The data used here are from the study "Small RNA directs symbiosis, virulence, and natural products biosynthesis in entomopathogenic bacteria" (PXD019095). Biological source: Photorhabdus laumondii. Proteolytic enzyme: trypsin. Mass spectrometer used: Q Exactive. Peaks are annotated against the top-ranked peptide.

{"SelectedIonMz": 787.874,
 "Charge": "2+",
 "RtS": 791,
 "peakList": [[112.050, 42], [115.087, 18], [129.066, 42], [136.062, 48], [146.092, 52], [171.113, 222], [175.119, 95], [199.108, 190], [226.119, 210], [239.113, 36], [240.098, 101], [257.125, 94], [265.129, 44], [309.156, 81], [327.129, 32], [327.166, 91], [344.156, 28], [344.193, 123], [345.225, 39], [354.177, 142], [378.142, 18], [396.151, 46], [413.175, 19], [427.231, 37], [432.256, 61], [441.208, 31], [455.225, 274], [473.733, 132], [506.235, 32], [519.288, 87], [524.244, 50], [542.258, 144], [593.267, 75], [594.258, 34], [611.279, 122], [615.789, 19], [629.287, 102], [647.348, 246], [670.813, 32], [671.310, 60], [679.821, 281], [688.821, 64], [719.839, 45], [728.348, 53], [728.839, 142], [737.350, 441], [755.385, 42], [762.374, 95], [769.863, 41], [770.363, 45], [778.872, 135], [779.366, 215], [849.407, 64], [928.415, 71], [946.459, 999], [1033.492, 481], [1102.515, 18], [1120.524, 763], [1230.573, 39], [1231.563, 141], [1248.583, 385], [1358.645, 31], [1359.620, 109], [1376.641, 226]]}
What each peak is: 171.113 -> a2, 175.119 -> y1, 199.108 -> b2, 226.119 -> internal-PQ, 257.125 -> internal-QQ, 309.156 -> b3-H2O, 327.166 -> b3, 344.156 -> internal-QQS, 345.225 -> y3, 354.177 -> internal-PQQ, 427.231 -> a4, 432.256 -> y4, 441.208 -> internal-PQQS, 455.225 -> b4, 473.733 -> y9²⁺, 519.288 -> y5, 524.244 -> b5-H2O, 542.258 -> b5, 611.279 -> b6-H2O, 615.789 -> y12-H2O²⁺, 629.287 -> b6, 647.348 -> y6, 679.821 -> y13-H2O²⁺, 688.821 -> y13²⁺, 728.348 -> y14-H2O²⁺, 728.839 -> y14-NH3²⁺, 737.350 -> y14²⁺, 762.374 -> y7, 778.872 -> precursor-H2O²⁺, 779.366 -> precursor-NH3²⁺, 849.407 -> y8, 946.459 -> y9, 1033.492 -> y10, 1102.515 -> y11-H2O, 1120.524 -> y11, 1230.573 -> y12-H2O, 1231.563 -> y12-NH3, 1248.583 -> y12, 1359.620 -> y13-NH3, 1376.641 -> y13
Best candidate: TPQQSSPSDQSSGLR
Confidence: very strong
Not ruled out: none
Modifications: none | Chemical formula: C62H103N21O27 | Calculated monoisotopic mass: 1573.7332 Da | Cleavages seen: 13 of 14 | From protein: Multidrug resistance protein MdtA (mdtA, Q7N3E3) | Taxon: Photorhabdus laumondii | Order not shown by the fragments: G13-L14